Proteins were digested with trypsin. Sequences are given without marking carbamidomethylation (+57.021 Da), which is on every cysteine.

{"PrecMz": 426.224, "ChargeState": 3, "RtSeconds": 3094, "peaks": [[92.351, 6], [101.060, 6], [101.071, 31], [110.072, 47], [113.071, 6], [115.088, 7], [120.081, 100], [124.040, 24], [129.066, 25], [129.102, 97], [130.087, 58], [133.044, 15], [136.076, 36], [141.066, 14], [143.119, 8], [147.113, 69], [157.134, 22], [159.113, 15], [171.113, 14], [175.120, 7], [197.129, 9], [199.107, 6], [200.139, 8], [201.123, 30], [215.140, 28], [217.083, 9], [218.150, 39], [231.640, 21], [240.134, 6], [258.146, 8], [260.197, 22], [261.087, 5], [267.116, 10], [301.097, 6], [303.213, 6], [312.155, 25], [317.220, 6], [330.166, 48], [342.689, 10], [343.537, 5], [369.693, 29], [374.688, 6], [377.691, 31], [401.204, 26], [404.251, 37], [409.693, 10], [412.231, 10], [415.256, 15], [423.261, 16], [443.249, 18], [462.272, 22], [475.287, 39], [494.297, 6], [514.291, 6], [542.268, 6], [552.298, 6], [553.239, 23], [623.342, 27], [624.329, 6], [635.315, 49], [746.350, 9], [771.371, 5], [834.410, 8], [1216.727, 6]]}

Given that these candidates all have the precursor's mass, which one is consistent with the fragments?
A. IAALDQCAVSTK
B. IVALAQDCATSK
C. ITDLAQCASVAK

C; ITDLAQCASVAK. Compare the matched b and y ions: 1 for A, 1 for B and 12 for C.

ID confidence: 99%
Ions assigned: 147.113: y1; 218.150: y2; 317.220: y3; 159.113: y3²⁺; 404.251: y4; 475.287: y5; 635.315: y6; 834.410: y8; 215.140: b2; 330.166: b3; 443.249: b4; 514.291: b5; 129.102: y1-H2O; 130.087: y1-NH3; 200.139: y2-H2O; 201.123: y2-NH3; 746.350: y7-NH3; 197.129: b2-H2O; 312.155: b3-H2O; 624.329: b6-H2O; 415.256: a4; 240.134: internal ASV-H2O; 258.146: internal ASV; 401.204: internal TDLA; 101.071: Imm-Q; 133.044: Imm-C(cam)